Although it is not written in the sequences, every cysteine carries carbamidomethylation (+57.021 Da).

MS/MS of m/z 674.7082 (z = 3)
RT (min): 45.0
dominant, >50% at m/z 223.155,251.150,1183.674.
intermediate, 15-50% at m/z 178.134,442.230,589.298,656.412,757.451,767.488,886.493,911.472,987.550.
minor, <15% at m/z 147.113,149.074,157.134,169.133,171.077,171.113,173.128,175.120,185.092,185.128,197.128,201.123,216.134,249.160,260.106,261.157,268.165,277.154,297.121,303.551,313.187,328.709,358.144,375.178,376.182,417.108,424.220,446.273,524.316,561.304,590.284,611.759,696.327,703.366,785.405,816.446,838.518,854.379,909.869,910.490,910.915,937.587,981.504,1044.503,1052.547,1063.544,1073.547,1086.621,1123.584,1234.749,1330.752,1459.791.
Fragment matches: 175.12 (y1); 446.27 (y4); 656.41 (y6); 328.71 (y6²⁺); 757.45 (y7); 886.49 (y8); 987.55 (y9); 1086.62 (y10); 1183.67 (y11); 1330.75 (y12); 1459.79 (y13); 251.15 (b2); 223.16 (a2); 169.13 (internal PV-CO); 173.13 (internal VT-CO); 185.09 (internal PS); 197.13 (internal PV); 201.12 (internal VT); 216.13 (internal SK); 313.19 (internal PSK); 442.23 (internal PSKE); 589.30 (internal PSKEF)
Proposed sequence: HIPSKEFPVTETPLVTAR, probability 0.99
PTMs: none; Mass error: +4.0 ppm; Matched intensity: 61%; Backbone bonds with an ion: 11 of 17; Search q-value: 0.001; Source protein: Versican core protein (VCAN, P13611); Protein positions: 507-524; Taxon: Homo sapiens; Order not shown by the fragments: H1-I2, P3-K5, P13-L14, V15-A17

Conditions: Species sampled: Homo sapiens. Sample conditions: material: aortic valve leaflet; extract: 4 M guanidine hydrochloride extract (core matrisome), deglycosylated. The enzyme used for digestion was trypsin. Instrument: Q Exactive HF (fragmentation by HCD).